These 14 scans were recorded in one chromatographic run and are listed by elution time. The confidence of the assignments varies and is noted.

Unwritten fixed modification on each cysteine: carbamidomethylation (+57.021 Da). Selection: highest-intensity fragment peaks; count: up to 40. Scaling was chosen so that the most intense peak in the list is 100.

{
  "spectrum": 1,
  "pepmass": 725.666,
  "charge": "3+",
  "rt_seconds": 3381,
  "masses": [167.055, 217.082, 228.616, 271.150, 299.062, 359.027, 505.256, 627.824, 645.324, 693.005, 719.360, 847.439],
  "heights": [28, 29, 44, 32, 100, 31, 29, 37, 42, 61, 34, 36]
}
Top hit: GGRPHS[Phospho]APSSGQEKDGSALEK
Estimated probability: 75%
Lower-ranked matches: GGRPHSAPSS[Phospho]GQEKDGSALEK [5%]; GGRPHSAPS[Phospho]SGQEKDGSALEK [5%]
Same sequence; the site is what is uncertain.
Fragment assignments under the best match:
719.360 → y7
847.439 → y8
271.150 → b3
505.256 → b5
645.324 → b7-H3PO4
693.005 → parent-H3PO4+++

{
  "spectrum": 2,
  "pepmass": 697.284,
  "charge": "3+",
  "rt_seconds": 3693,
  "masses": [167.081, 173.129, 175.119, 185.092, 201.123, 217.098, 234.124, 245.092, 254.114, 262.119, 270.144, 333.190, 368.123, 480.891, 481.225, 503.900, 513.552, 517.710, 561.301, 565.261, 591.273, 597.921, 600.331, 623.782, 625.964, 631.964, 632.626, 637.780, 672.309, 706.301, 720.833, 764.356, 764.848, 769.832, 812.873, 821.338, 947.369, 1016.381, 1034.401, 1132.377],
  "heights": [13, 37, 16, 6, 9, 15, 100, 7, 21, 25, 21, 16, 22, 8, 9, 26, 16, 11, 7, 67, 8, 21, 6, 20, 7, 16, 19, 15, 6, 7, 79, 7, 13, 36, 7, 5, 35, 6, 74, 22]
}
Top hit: SIS[Phospho]PSPPS[Phospho]DDEEKEKER
Estimated probability: 95%
Lower-ranked matches: S[Phospho]ISPSPPS[Phospho]DDEEKEKER [5%]
Same sequence; the site is what is uncertain.
Elemental formula: C79H130N22O40P2
Share of listed intensity explained: 31%
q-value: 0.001
Fragment assignments under the best match:
175.119 → y1
561.301 → y4
769.832 → y12++
201.123 → b2
368.123 → b3
623.782 → y10-H3PO4++
672.309 → y11-H3PO4++
720.833 → y12-H3PO4++
764.356 → y13-H3PO4++
812.873 → y14-H3PO4++
270.144 → b3-H3PO4
173.129 → a2

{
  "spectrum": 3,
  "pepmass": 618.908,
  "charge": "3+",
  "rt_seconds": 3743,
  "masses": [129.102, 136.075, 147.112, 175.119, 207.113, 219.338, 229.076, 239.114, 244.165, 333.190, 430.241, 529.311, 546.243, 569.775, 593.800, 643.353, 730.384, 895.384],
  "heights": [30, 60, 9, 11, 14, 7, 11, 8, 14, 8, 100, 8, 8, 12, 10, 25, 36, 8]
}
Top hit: THS[Phospho]S[Phospho]SNTSYSNVPASR
Estimated probability: 10%
Lower-ranked matches: THS[Phospho]SSNTS[Phospho]YSNVPASR [10%]; THS[Phospho]SS[Phospho]NTSYSNVPASR [10%]; THSS[Phospho]S[Phospho]NTSYSNVPASR [5%]
Same sequence; the site is what is uncertain.
Fragment assignments under the best match:
175.119 → y1
333.190 → y3
430.241 → y4
529.311 → y5
643.353 → y6
730.384 → y7
239.114 → b2
207.113 → y4-NH3++
136.075 → Y immonium

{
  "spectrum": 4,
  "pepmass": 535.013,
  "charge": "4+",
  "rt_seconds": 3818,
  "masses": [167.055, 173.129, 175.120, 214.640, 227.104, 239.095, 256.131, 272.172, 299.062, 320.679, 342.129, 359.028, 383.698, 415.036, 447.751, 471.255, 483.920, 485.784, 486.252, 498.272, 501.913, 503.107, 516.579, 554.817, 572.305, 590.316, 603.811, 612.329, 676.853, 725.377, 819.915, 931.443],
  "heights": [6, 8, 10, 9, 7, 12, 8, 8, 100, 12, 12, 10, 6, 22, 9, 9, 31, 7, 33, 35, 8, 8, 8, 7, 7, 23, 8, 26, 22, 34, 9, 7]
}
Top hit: KSSVSTPEDITKGS[Phospho]PDRPR
Estimated probability: 99%
Lower-ranked matches: none
Elemental formula: C85H146N27O35P
Share of listed intensity explained: 50%
Fragment assignments:
175.120 → y1
272.172 → y2
214.640 → y3++
320.679 → y5++
603.811 → y10++
516.579 → y13+++
590.316 → b6
931.443 → b9
383.698 → y7-H3PO4++
447.751 → y8-H3PO4++
498.272 → y9-H3PO4++
554.817 → y10-H3PO4++
612.329 → y11-H3PO4++
676.853 → y12-H3PO4++
725.377 → y13-H3PO4++
471.255 → b5-H2O
572.305 → b6-H2O
227.104 → internal-PE
342.129 → internal-PED

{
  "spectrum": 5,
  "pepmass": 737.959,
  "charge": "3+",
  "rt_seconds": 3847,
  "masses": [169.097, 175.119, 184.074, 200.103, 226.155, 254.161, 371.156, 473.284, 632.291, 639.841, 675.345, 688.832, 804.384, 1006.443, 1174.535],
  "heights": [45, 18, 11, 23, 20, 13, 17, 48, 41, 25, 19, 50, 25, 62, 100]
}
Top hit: AQCDS[Phospho]PNNAPASDESDQGIR
Estimated probability: 90%
Lower-ranked matches: none
Elemental formula: C82H131N28O40PS
Share of listed intensity explained: 69%
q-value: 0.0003
Fragment assignments:
175.119 → y1
473.284 → y4
675.345 → y6
804.384 → y7
1006.443 → y9
1174.535 → y11
200.103 → b2
169.097 → internal-AP
371.156 → internal-PASD

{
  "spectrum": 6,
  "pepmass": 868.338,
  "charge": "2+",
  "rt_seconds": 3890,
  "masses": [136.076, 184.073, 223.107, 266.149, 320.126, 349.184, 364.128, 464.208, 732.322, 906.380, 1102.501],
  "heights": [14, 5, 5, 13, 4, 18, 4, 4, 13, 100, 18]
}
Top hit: YSSES[Phospho]PVPSEEDSSR
Estimated probability: 50%
Lower-ranked matches: YSS[Phospho]ESPVPSEEDSSR [20%]; YS[Phospho]SESPVPSEEDSSR [15%]
Same sequence; the site is what is uncertain.
Fragment assignments under the best match:
349.184 → y3
464.208 → y4
906.380 → y8
1102.501 → y10
320.126 → b3-H2O
732.322 → b7-H3PO4
223.107 → a2
364.128 → internal-S[Phospho]PV
136.076 → Y immonium

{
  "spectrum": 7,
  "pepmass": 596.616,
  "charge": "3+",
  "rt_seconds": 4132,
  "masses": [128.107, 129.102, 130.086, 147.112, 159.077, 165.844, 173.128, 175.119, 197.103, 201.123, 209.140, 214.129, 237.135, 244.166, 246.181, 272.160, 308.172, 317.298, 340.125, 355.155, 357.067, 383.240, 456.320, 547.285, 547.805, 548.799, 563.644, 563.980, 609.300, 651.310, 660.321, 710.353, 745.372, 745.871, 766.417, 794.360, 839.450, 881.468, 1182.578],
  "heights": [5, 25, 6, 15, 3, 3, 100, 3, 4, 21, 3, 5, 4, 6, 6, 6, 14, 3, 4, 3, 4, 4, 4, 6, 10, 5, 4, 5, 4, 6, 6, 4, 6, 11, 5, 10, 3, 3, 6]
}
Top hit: TVAVHSDVDS[Phospho]NSLHVK
Estimated probability: 50%
Lower-ranked matches: TVAVHSDVDSNS[Phospho]LHVK [45%]
Same sequence; the site is what is uncertain.
Fragment assignments under the best match:
147.112 → y1
246.181 → y2
383.240 → y3
794.360 → y14++
201.123 → b2
272.160 → b3
129.102 → y1-H2O
130.086 → y1-NH3
766.417 → y7-H3PO4
1182.578 → y11-H3PO4
660.321 → y12-H3PO4++
745.372 → y14-H3PO4++
173.128 → a2
244.166 → a3
209.140 → internal-VH-CO
237.135 → internal-VH
308.172 → internal-AVH
340.125 → internal-HSD

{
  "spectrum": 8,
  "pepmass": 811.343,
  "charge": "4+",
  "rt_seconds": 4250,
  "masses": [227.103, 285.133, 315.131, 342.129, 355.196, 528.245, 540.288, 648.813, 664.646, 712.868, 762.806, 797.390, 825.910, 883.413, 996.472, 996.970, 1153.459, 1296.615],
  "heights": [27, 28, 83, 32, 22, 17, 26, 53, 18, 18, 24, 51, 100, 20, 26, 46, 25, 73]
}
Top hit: DAQMSEKS[Phospho]LT[Phospho]PEDPEKPTDSVQEHQQK
Estimated probability: 35%
Lower-ranked matches: DAQMS[Phospho]EKSLT[Phospho]PEDPEKPTDSVQEHQQK [30%]; DAQMS[Phospho]EKS[Phospho]LTPEDPEKPTDSVQEHQQK [20%]
Same sequence; the site is what is uncertain.
Fragment assignments under the best match:
540.288 → y4
797.390 → y6
1296.615 → y11
648.813 → y11++
712.868 → y12++
825.910 → y14++
883.413 → y15++
996.472 → y17++
664.646 → y17+++
315.131 → b3
1153.459 → b10-H3PO4
227.103 → internal-PE
342.129 → internal-PED
355.196 → internal-PEK
996.970 → y17++ M+1

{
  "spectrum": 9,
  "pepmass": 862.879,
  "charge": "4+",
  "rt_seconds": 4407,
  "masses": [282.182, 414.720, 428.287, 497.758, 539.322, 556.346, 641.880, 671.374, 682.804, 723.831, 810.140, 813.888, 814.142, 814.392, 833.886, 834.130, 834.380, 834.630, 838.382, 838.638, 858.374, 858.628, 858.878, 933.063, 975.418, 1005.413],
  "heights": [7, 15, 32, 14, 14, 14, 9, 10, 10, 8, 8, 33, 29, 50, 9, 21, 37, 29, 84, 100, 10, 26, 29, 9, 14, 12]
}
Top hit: DASELRRPS[Phospho]ASNDSNCRTSNAT[Phospho]QVDQPLAK
Estimated probability: 10%
Lower-ranked matches: DASELRRPS[Phospho]ASNDSNCRTS[Phospho]NATQVDQPLAK [5%]; DASELRRPS[Phospho]ASNDS[Phospho]NCRTSNATQVDQPLAK [5%]; DAS[Phospho]ELRRPSASNDSNCRTSNAT[Phospho]QVDQPLAK [5%]
Same sequence; the site is what is uncertain.
Fragment assignments under the best match:
428.287 → y4
556.346 → y5
671.374 → y6
414.720 → b7++
682.804 → b12++
539.322 → y5-NH3
497.758 → b9-H3PO4++
838.382 → parent-H3PO4++++
858.374 → parent-H2O++++
858.628 → parent-NH3++++
282.182 → internal-PLA
838.638 → parent-H3PO4++++ M+1
858.878 → parent-NH3++++ M+1

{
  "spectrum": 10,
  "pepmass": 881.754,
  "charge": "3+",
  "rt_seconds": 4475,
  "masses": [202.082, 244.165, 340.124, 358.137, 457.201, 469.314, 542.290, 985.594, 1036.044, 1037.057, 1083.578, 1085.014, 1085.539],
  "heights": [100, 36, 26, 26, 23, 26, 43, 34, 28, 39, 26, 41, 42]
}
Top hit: NSSSVLEECSSPSPVPPPRS[Phospho]PKPK
Estimated probability: 60%
Lower-ranked matches: none
Fragment assignments:
244.165 → y2
469.314 → y4
1083.578 → y9
542.290 → y9++
1085.014 → y19++
202.082 → b2
985.594 → y9-H3PO4
1036.044 → y19-H3PO4++
358.137 → b4-H2O
457.201 → b5-H2O

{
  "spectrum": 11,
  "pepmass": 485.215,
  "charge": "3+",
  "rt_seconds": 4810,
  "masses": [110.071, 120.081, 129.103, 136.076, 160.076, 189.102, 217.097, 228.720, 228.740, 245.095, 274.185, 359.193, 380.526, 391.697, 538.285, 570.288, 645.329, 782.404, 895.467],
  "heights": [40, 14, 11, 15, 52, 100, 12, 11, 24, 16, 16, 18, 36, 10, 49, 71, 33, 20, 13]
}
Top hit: S[Phospho]FPM[Oxidation]IHGGQEVR
Estimated probability: 90%
Lower-ranked matches: none
Elemental formula: C59H93N18O21PS
Share of listed intensity explained: 55%
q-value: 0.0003
Fragment assignments:
274.185 → y2
645.329 → y6
391.697 → y7++
895.467 → y8
570.288 → y10++
380.526 → y10+++
538.285 → y10-CH4SO++
217.097 → b2-H3PO4
245.095 → internal-PM[Oxidation]
110.071 → H immonium
120.081 → F immonium

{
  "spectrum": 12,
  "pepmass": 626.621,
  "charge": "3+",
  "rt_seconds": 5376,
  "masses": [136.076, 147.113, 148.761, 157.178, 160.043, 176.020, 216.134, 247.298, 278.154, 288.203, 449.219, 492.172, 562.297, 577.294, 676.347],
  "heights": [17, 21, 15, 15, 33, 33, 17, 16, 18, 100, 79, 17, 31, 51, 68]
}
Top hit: KSS[Phospho]KNFDDSLNLGNMK
Estimated probability: 30%
Lower-ranked matches: KSSKNFDDS[Phospho]LNLGNMK [30%]; KS[Phospho]SKNFDDSLNLGNMK [30%]
Same sequence; the site is what is uncertain.
Fragment assignments under the best match:
147.113 → y1
278.154 → y2
449.219 → y4
676.347 → y6
216.134 → b2
492.172 → internal-NFDD

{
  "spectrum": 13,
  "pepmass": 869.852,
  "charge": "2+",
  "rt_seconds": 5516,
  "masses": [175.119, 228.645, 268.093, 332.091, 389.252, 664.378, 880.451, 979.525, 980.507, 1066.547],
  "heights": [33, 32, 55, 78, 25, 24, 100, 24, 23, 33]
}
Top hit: S[Phospho]M[Oxidation]DQDSVTDFQTIR
Estimated probability: 98%
Lower-ranked matches: none
Elemental formula: C67H108N19O31PS
Share of listed intensity explained: 74%
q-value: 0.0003
Fragment assignments:
175.119 → y1
389.252 → y3
664.378 → y5
880.451 → y7
979.525 → y8
1066.547 → y9
332.091 → b3-H3PO4

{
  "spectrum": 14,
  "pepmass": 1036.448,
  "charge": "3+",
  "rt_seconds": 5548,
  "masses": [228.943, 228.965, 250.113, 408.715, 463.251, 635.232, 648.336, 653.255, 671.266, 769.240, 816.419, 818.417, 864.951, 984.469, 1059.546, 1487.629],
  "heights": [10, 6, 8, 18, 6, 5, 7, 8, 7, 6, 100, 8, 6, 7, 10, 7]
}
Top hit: TSSNDTT[Phospho]PLLNDQSTDDYGSVPAGQSTQK
Estimated probability: 15%
Lower-ranked matches: TSS[Phospho]NDTTPLLNDQSTDDYGSVPAGQSTQK [15%]; TS[Phospho]SNDTTPLLNDQSTDDYGSVPAGQSTQK [15%]; T[Phospho]SSNDTTPLLNDQSTDDYGSVPAGQSTQK [5%]
Same sequence; the site is what is uncertain.
Fragment assignments under the best match:
463.251 → y4
648.336 → y6
816.419 → y8
408.715 → y8++
1059.546 → y11
769.240 → b7-H2O

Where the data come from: The sample was taken from Caenorhabditis elegans. Sample conditions: material: whole animals, neuronal proteins labelled by TurboID; genotype: pan-neuronal pkc-1(A160E) gain of function; pan-neuronal TurboID; time: young adult; extract: streptavidin-enriched proteins, phosphopeptides. Proteins were cut into peptides with trypsin. Instrument: Q Exactive HF; fragmentation: HCD.